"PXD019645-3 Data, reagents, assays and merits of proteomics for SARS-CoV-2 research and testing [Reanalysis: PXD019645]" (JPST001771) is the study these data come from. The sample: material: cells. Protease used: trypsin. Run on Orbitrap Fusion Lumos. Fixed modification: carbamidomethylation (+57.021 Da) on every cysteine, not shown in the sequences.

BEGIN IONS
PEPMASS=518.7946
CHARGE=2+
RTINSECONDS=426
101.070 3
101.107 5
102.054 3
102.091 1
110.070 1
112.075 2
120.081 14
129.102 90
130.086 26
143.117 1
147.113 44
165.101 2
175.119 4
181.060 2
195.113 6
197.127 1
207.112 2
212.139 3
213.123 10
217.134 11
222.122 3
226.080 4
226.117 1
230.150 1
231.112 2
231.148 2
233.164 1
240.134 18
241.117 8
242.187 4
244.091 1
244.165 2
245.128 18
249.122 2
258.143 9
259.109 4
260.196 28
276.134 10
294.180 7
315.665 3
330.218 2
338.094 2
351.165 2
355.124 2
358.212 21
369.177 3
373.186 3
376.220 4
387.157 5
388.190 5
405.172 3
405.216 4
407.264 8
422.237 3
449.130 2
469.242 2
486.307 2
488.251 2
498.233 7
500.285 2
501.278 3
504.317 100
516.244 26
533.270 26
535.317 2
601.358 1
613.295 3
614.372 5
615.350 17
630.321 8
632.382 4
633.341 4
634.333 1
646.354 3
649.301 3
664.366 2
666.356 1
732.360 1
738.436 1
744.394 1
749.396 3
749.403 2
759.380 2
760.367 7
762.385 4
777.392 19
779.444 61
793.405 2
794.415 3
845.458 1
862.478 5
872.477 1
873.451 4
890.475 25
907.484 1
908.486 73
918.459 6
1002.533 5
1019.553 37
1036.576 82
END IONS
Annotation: immonium Q 101.07, a1 101.11, immonium E 102.05, immonium F 120.08, y1-H2O 129.10, y1-NH3 130.09, y1 147.11, internal PF-CO 217.13, internal QP 226.12, a2 230.15, b2-H2O 240.13, b2-NH3 241.12, y2-H2O 242.19, internal PF 245.13, b2 258.14, y2 260.20, internal FQ 276.13, b5^2+ 315.67, internal PFL 358.21, internal FQP 373.19, b3-NH3 388.19, b3 405.22, y3 407.26, y4-H2O 486.31, y4 504.32, b4-NH3 516.24, b4 533.27, b5-NH3 613.30, y5-NH3 615.35, b5 630.32, a6 749.40, b6-H2O 759.38, b6-NH3 760.37, b6 777.39, y6 779.44, a7 862.48, b7-NH3 873.45, b7 890.48, y7 908.49, parent 1036.58
Best hit: KEFQPFLK
Chance of being right: 99%
Alternatives: none found
Molecular formula: C51H77N11O12 | Calculated monoisotopic mass: 1035.5753 Da | Precursor error: -0.6 ppm | Intensity explained: 80% | Bond coverage: 7 of 7 | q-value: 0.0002 | Residues the ladder does not order: none